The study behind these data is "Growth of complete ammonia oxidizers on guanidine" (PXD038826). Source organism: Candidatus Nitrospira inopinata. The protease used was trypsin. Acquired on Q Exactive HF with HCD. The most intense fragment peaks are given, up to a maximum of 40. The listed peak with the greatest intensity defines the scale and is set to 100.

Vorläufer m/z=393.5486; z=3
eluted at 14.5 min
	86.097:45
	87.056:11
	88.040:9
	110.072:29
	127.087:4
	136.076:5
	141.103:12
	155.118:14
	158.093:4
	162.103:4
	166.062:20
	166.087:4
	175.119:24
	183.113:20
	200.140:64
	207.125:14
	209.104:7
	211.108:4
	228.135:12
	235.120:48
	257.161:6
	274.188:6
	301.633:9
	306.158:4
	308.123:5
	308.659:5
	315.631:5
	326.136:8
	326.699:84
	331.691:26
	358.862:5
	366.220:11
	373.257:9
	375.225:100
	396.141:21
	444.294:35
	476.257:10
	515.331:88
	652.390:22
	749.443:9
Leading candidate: NLSDPHAAVVR (confidence 99%)
Precursor mass error: +3.0 ppm; Matched intensity: 78%; Bond coverage: 8 of 10; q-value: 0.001; Precursor neutral mass: 1177.624 Da; Order not shown by the fragments: N1-L2, S3-D4
Peak annotations:
86.097,immonium L/I
87.056,a1+
88.040,immonium D
110.072,immonium H
158.093,y1-NH3+
175.119,y1+
200.140,a2+
207.125,internal PH-CO
209.104,internal HA
211.108,b2-NH3+
228.135,b2+
235.120,internal PH
257.161,y2-NH3+
274.188,y2+
306.158,internal PHA
326.699,y6++
373.257,y3+
375.225,y7++
444.294,y4+
476.257,y9++
515.331,y5+
652.390,y6+
749.443,y7+